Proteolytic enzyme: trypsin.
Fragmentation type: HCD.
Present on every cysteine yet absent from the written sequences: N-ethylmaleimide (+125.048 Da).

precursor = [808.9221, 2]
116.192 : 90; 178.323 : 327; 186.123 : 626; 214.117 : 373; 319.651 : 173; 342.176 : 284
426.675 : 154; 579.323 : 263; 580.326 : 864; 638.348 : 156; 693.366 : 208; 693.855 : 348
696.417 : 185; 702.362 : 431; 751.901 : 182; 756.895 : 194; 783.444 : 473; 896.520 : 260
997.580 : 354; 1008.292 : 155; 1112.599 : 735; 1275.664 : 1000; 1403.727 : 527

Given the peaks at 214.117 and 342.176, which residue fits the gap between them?
The residue mass of glutamine (Q) is 128.059, which matches the gap of 128.059.

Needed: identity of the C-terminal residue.
R = arginine.

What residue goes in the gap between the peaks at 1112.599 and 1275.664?
The spacing comes out at 163.065. That corresponds to tyrosine (Y), residue mass 163.063.

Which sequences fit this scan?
{"NVQYDTLSHLVTAR": "99%"}

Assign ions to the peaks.
696.42 (y6+) | 783.44 (y7+) | 896.52 (y8+) | 997.58 (y9+) | 1112.60 (y10+) | 1275.66 (y11+) | 638.35 (y11++) | 1403.73 (y12+) | 702.36 (y12++) | 751.90 (y13++) | 214.12 (b2+) | 342.18 (b3+) | 693.37 (y12-H2O++) | 693.86 (y12-NH3++) | 186.12 (a2+)

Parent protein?
Actin cytoskeleton organization protein (FGENESH: predicted gene_7.191, A0A0K3CHD2, Rhodotorula toruloides), residues 598 to 611.

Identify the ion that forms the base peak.
m/z 1275.664 is due to y11+, that is, the last 11 residues (YDTLSHLVTAR), charge 1+.

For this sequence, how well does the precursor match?
Theory gives m/z 808.9232; the error is then -1.3 ppm.

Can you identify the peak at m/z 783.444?
The annotation at m/z 783.444 is y7+, which stands for the last 7 residues (SHLVTAR), charge 1+.